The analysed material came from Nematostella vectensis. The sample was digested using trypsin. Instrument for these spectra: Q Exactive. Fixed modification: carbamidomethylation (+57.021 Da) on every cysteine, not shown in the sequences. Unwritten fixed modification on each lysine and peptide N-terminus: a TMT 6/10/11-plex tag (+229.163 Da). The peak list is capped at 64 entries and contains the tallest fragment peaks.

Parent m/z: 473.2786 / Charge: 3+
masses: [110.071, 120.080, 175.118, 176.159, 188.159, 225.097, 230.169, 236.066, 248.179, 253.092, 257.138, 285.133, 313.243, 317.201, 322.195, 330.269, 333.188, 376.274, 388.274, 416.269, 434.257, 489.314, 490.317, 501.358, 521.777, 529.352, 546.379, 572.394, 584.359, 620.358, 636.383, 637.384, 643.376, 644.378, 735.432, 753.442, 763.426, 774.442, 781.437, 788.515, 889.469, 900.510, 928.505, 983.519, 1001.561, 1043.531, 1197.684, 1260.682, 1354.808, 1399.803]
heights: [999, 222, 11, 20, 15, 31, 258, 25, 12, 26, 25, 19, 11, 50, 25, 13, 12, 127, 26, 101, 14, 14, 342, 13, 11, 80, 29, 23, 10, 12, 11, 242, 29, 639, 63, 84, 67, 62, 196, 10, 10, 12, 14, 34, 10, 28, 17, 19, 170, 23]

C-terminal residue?
Lysine, symbol K.

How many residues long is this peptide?
Number of residues: 8.

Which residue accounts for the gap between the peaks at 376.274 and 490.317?
It works out to 114.043, which fits asparagine (N) (residue mass 114.043).

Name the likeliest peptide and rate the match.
{"SVLDHFNK": 0.99}

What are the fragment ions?
376.274  y1
490.317  y2
637.384  y3
774.442  y4
889.469  y5
317.201  b1
416.269  b2
529.352  b3
644.378  b4
781.437  b5
928.505  b6
521.777  b7(2+)
620.358  y3-17
763.426  b5-18
388.274  a2
501.358  a3
753.442  a5
900.510  a6
225.097  int. DH-28
253.092  int. DH
257.138  int. HF-28
285.133  int. HF
110.071  immonium H
120.080  immonium F
230.169  intact tag

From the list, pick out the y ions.
y1, y2, y3, y4 and y5.